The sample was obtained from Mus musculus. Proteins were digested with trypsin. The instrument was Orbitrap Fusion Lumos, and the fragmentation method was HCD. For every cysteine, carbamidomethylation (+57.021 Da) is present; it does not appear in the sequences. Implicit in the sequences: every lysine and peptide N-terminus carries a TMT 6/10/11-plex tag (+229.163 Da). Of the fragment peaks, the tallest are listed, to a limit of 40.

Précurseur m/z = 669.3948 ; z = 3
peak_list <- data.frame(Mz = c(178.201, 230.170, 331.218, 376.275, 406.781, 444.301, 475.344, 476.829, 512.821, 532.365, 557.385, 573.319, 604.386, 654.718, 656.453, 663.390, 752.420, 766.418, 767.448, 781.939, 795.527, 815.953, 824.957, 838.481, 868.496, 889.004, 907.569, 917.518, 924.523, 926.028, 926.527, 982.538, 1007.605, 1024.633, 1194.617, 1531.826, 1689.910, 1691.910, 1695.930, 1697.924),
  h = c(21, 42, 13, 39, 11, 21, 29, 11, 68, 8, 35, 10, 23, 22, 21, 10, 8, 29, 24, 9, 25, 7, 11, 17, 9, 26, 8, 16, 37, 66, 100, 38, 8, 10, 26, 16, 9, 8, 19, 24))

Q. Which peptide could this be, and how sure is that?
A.
- TLIVRPDNTYEVK - 0.99

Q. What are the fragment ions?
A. cleaved tag = 230.170 | b1 = 331.218 | y1 = 376.275 | b5^2+ = 406.781 | b2 = 444.301 | y2 = 475.344 | b7^2+ = 512.821 | b3 = 557.385 | y3 = 604.386 | b4 = 656.453 | precursor-H2O^3+ = 663.390 | b11^2+ = 766.418 | y4 = 767.448 | y11^2+ = 781.939 | b5-NH3 = 795.527 | b12^2+ = 815.953 | y12^2+ = 838.481 | y5 = 868.496 | y6 = 982.538 | b7-NH3 = 1007.605 | b7 = 1024.633 | y8 = 1194.617 | b11 = 1531.826

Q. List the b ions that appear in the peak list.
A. b1, b2, b3, b4, b5, b7, b11 and b12.

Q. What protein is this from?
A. Calreticulin (Calr, P14211), residues 173 to 185.

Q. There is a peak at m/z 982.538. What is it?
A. The annotation at m/z 982.538 is y6, which stands for the last 6 residues (NTYEVK), charge 1+.